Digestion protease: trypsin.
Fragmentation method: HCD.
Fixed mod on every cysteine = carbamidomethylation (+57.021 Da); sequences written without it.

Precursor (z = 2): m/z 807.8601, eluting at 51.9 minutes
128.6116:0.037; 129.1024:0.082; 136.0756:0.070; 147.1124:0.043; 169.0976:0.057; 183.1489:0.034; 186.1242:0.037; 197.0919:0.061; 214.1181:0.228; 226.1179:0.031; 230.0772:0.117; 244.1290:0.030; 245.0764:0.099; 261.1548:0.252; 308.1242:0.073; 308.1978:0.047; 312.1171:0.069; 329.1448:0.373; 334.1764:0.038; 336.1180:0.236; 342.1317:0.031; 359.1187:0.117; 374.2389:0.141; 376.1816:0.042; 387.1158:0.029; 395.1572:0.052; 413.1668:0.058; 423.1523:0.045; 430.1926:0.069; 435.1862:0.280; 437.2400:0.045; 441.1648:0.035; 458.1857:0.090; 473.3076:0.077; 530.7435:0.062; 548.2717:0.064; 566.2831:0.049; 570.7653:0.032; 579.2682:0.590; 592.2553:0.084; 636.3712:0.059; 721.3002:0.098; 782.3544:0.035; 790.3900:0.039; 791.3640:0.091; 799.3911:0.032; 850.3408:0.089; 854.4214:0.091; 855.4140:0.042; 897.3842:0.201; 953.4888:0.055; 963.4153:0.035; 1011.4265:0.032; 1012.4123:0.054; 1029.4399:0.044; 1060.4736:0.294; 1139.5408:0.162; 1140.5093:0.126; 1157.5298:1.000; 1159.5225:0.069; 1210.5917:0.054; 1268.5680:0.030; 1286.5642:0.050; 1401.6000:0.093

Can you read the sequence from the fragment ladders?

For the precursor at m/z 807.8601 in charge state 2+, the neutral mass is 1613.706 Da.

Reading the y ions from the C-terminus, with water plus a proton (19.018) as the start:
y1 147.1124: +128.0946 = K
y2 261.1548: +114.0424 = N
y3 376.1816: +115.0268 = D
y5 592.2553: +216.0737 = a gap, perhaps D + T, or E + S
y6 721.3002: +129.0449 = E
y7 850.3408: +129.0406 = E
y8 963.4153: +113.0745 = L/I
y9 1060.4736: +97.0583 = P
y10 1157.5298: +97.0562 = P
y11 1286.5642: +129.0344 = E
y12 1401.6000: +115.0358 = D
From the end of the y ladder to the whole peptide (MH+): 213.11 = a gap, perhaps G + R, or N + V

b ions, from the N-terminus, starting at a proton (1.007):
b2 214.1181: +213.1108 = a gap, perhaps G + R, or N + V
b3 329.1448: +115.0267 = D
b4 458.1857: +129.0409 = E

That gives {213.1108}DEPPLEE{216.0737}DNK; these steps do not settle the rest. Each L may be isoleucine.

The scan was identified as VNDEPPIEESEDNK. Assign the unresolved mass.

213.1108: VN, 213.111 by calculation
216.0737: SE, 216.075 by calculation
Total: 1613.706 Da calculated, 1613.706 Da from the precursor.

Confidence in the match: 0.99
Fragment assignments:
- y10, 1157.5298
- y10 2+, 579.2682
- b3, 329.1448
- y9, 1060.4736
- y2, 261.1548
- b2, 214.1181
- y10-NH3, 1140.5093
- int. NDE, 359.1187
- int. ND, 230.0772
- int. DE, 245.0764
- y6, 721.3002
- y12, 1401.6000
- b4, 458.1857
- y7, 850.3408
- y5, 592.2553
- y1-H2O, 129.1024
- a4, 430.1926
- b3-NH3, 312.1171
- y9 2+, 530.7435
- b2-NH3, 197.0919
- y11, 1286.5642
- int. PPIEE, 566.2831
- int. PPI, 308.1978
- int. EPPI, 437.2400
- y1, 147.1124
- y3, 376.1816
- a2, 186.1242
- b4-NH3, 441.1648
- y8, 963.4153
- int. DEP, 342.1317
- y11-H2O, 1268.5680
- y2-NH3, 244.1290